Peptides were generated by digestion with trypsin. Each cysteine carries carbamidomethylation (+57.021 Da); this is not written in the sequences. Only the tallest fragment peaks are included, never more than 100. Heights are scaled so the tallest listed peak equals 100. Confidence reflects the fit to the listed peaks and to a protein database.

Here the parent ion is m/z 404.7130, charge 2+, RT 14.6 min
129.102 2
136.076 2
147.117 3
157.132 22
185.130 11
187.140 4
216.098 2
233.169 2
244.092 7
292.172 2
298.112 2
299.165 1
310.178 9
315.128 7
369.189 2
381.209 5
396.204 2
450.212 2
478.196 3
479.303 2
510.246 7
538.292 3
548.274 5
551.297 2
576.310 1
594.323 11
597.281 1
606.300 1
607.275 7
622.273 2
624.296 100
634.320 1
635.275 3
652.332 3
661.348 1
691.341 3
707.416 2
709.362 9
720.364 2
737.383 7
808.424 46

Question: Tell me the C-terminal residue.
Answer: K = lysine.

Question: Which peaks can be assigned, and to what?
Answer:
129.102: y1-H2O
136.076: Y immonium
157.132: a2
185.130: b2
216.098: internal NE-CO
244.092: internal NE
310.178: y2
315.128: internal NEA
369.189: y6^2
381.209: y3
396.204: p-NH3^2
510.246: y4
607.275: y5-NH3
624.296: y5
720.364: y6-NH3
737.383: y6

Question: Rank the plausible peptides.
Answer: AINEAYK, high, 99%